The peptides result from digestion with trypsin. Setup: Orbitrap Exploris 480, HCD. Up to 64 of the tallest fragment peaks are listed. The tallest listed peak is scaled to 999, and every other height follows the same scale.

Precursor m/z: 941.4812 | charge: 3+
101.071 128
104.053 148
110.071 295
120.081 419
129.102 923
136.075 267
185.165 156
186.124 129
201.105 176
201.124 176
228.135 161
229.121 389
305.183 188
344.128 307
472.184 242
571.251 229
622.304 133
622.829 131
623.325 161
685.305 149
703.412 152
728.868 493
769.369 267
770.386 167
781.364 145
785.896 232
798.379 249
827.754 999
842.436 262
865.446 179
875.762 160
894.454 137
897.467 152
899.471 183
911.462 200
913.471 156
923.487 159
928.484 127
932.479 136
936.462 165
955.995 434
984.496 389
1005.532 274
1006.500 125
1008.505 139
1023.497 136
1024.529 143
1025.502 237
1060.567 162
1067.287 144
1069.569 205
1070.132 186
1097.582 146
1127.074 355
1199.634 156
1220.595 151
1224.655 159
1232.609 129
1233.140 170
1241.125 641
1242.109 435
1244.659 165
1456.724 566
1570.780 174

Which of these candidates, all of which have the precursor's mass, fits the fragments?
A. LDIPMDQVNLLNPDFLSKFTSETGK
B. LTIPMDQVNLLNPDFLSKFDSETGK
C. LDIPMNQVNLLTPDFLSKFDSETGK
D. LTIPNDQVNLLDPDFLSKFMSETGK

A

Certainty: almost certain
Annotation: y22 3+ = 827.754, y1-H2O = 129.102, y22 2+ = 1241.125, y13 = 1456.724, y13 2+ = 728.868, y17 2+ = 955.995, F immonium = 120.081, b2 = 229.121, y9 = 984.496, y20 2+ = 1127.074, internal PMD = 344.128, y18 2+ = 1005.532, y7 = 769.369, y15 2+ = 842.436, internal PMDQ = 472.184, y14 2+ = 785.896, internal PMDQV = 571.251, y19 2+ = 1069.569, y3 = 305.183, y23 3+ = 865.446, a2 = 201.124, y14 = 1570.780, y11 = 1244.659, y19-H2O 2+ = 1060.567, internal QV = 228.135, y11 2+ iso1 = 623.325, y8 = 897.467, M immonium = 104.053, y10 = 1097.582, b8-H2O = 894.454, y6 = 622.304, y11 2+ = 622.829, y22-NH3 2+ = 1232.609, y2-H2O = 186.124, Q immonium = 101.071